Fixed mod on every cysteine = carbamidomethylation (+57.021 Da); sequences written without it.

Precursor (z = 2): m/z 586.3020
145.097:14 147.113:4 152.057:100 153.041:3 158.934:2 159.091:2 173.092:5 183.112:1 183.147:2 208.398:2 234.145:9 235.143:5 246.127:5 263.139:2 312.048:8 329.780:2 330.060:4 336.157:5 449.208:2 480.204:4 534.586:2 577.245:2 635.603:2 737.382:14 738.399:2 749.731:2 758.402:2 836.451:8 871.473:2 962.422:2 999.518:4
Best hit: TAYVAFVAN[+0.9840]SK (90%)
Modifications: deamidation on N9
Calculated monoisotopic mass: 1170.5921 Da
Precursor mass error: -2.3 ppm
Intensity explained: 29%
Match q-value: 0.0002
Taxon: Caenorhabditis elegans
Fragment matches: 737.382 [y7], 145.097 [a2], 234.145 [y2], 836.451 [y8], 173.092 [b2], 336.157 [b3], 999.518 [y9], 147.113 [y1]

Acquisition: Sampled organism(s): Caenorhabditis elegans. Protease: trypsin. Instrument = Q Exactive. Peaks come from MaxQuant's processed lists, in which most multiply charged fragments are given as 1+.